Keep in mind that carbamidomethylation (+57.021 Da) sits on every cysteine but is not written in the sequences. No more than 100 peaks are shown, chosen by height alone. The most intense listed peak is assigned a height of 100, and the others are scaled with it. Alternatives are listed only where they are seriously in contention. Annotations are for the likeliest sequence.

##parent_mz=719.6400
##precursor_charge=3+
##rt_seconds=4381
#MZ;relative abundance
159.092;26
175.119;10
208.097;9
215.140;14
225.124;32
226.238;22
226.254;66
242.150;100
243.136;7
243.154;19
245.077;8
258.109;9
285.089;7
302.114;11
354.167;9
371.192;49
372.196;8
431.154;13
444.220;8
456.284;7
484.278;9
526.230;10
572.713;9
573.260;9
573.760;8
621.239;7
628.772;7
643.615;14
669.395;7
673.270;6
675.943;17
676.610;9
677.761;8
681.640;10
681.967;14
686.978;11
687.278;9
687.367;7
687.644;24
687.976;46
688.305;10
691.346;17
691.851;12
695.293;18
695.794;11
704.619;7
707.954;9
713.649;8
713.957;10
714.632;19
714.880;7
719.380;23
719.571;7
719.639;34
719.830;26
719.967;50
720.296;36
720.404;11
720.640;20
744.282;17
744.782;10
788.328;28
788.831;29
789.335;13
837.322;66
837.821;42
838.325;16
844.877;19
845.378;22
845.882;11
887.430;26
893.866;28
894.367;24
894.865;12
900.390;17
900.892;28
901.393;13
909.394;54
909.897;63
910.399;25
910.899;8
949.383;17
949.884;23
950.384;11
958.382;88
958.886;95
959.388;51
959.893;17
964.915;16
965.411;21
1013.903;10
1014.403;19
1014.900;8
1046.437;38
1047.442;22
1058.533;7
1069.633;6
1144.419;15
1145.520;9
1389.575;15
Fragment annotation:
* 159.092 = W immonium
* 215.140 = internal EI-CO
* 225.124 = b2-NH3
* 242.150 = b2
* 243.136 = internal EI
* 243.154 = b2 iso1
* 245.077 = internal DE
* 258.109 = internal QE
* 302.114 = internal WD
* 354.167 = b3-NH3
* 371.192 = b3
* 372.196 = b3 iso1
* 431.154 = internal WDE
* 456.284 = a4
* 484.278 = b4
* 572.713 = y9²⁺
* 573.260 = y10-H3PO4²⁺
* 573.760 = y10-H3PO4²⁺ iso1
* 677.761 = y11-H2O²⁺
* 686.978 = prec-H3PO4³⁺
* 695.293 = y12-H3PO4²⁺
* 695.794 = y12-H3PO4²⁺ iso1
* 719.639 = prec³⁺
* 719.967 = prec³⁺ iso1
* 720.296 = prec³⁺ iso2
* 744.282 = y12²⁺
* 744.782 = y12²⁺ iso1
* 788.328 = y13-H3PO4²⁺
* 788.831 = y13-H3PO4²⁺ iso1
* 789.335 = y13-H3PO4²⁺ iso2
* 837.322 = y13²⁺
* 837.821 = y13²⁺ iso1
* 838.325 = y13²⁺ iso2
* 844.877 = y14-H3PO4²⁺
* 845.378 = y14-H3PO4²⁺ iso1
* 845.882 = y14-H3PO4²⁺ iso2
* 893.866 = y14²⁺
* 894.367 = y14²⁺ iso1
* 894.865 = y14²⁺ iso2
* 909.394 = y15-H3PO4²⁺
* 909.897 = y15-H3PO4²⁺ iso1
* 910.399 = y15-H3PO4²⁺ iso2
* 910.899 = y15-H3PO4²⁺ iso3
* 949.383 = y15-H2O²⁺
* 949.884 = y15-H2O²⁺ iso1
* 950.384 = y15-H2O²⁺ iso2
* 958.382 = y15²⁺
* 958.886 = y15²⁺ iso1
* 959.388 = y15²⁺ iso2
* 959.893 = y15²⁺ iso3
* 1013.903 = y16-NH3²⁺
* 1014.403 = y16-NH3²⁺ iso1
* 1014.900 = y16-NH3²⁺ iso2
* 1046.437 = y9-H3PO4
* 1047.442 = y9-H3PO4 iso1
* 1144.419 = y9
* 1389.575 = y12-H3PO4
Peptide matches:
1. LQEIWDEVGES[Phospho]DEERDK (probable, 90%)
Modified residues: phosphorylation on S11
Chemical formula: C87H134N23O39P
Monoisotopic mass: 2155.8947 Da
Precursor error: +1.6 ppm
Bonds covered: 5 of 16
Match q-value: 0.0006
Neutral mass: 2155.898 Da
Residues the ladder does not order: L1-Q2, D6-V8, G9-K17

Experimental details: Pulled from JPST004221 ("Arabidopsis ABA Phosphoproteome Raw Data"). Species sampled: Arabidopsis thaliana. The sample: strain: Col-0; genotype: wild type; material: root; treatment: abscisic acid (ABA); dose: 50 µM; time: 0 min; extract: phosphopeptide enrichment (HAMMOC). Cleaved with trypsin. Fragmentation: HCD; instrument: Q Exactive.